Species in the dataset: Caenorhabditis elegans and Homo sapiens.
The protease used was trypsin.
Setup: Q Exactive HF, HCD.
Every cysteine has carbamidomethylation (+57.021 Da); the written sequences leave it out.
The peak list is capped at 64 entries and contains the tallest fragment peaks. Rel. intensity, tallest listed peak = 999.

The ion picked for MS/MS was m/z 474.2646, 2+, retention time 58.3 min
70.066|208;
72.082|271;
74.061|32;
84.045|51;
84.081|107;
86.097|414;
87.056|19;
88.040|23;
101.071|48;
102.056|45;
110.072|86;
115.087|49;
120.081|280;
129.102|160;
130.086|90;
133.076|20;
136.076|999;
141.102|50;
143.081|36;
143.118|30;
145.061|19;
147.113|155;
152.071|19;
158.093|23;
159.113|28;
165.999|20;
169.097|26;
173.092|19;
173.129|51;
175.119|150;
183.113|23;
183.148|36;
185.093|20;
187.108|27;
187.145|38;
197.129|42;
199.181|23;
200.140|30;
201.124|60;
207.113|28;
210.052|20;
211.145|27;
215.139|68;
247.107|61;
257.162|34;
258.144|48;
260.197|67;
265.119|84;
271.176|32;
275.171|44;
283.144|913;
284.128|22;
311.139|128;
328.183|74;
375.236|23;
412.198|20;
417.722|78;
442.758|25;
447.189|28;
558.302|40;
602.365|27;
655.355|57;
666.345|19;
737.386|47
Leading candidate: LPADYIQK 99%
PTMs: none
Chemical formula: C44H70N10O13
Error: +2.4 ppm
Protein's organism: Caenorhabditis elegans
Neutral mass: 946.515 Da
Peak identities:
70.066 → immonium P
84.045 → immonium Q-17
84.081 → immonium K-17
86.097 → immonium L/I
88.040 → immonium D
101.071 → immonium Q
129.102 → y1-18
130.086 → y1-17
136.076 → immonium Y
147.113 → y1
183.148 → a2
211.145 → b2
257.162 → y2-18
258.144 → y2-17
275.171 → y2
417.722 → y7^2
447.189 → internal PADY
666.345 → y5
737.386 → y6